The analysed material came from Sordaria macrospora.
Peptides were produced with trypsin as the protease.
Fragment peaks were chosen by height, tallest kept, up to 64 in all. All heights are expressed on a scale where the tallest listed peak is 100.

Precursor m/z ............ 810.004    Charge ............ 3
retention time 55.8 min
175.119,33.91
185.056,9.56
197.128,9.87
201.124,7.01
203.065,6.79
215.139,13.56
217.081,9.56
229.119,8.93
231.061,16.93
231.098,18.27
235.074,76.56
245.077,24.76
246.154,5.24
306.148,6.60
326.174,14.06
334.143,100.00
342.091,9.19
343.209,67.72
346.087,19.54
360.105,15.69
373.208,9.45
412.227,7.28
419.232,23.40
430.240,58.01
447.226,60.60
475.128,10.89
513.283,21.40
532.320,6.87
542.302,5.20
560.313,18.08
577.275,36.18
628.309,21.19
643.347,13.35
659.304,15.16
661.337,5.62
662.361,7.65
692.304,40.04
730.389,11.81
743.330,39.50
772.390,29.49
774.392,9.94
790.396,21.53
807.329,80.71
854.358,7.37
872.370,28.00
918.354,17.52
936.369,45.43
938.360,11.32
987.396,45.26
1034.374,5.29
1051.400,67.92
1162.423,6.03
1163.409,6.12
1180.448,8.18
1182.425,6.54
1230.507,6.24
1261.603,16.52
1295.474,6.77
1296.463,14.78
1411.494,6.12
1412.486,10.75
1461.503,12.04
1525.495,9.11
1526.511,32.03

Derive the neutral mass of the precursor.
Neutral mass = 3 × (m/z − 1.00728) = 2426.990 Da.

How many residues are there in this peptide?
It has 21 residues.

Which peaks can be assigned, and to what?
{"175.119": "y1+", "246.154": "y2+", "343.209": "y3+", "430.240": "y4+", "577.275": "y5+", "692.304": "y6+", "807.329": "y7+", "936.369": "y8+", "1051.400": "y9+", "1180.448": "y10+", "1295.474": "y11+", "235.074": "b2+", "334.143": "b3+", "447.226": "b4+", "560.313": "b5+", "790.396": "b7+", "412.227": "y4-H2O+", "628.309": "y6-CH4SO+", "743.330": "y7-CH4SO+", "872.370": "y8-CH4SO+", "918.354": "y8-H2O+", "987.396": "y9-CH4SO+", "1034.374": "y9-NH3+", "1162.423": "y10-H2O+", "1163.409": "y10-NH3+", "542.302": "b5-H2O+", "643.347": "b6-H2O+", "772.390": "b7-H2O+", "306.148": "a3+", "419.232": "a4+", "197.128": "internal LT-H2O", "201.124": "internal ID-CO", "203.065": "internal DD-CO", "215.139": "internal LT", "217.081": "internal DE-CO", "229.119": "internal ID", "231.061": "internal DD", "231.098": "internal TE", "245.077": "internal DE", "342.091": "internal DDE-H2O", "346.087": "internal DDD", "360.105": "internal DDE", "475.128": "internal DDDE"}

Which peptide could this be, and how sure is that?
SM[+15.9949]VILTEIDDDEDEDDM[+15.9949]SPAR (confidence 99%)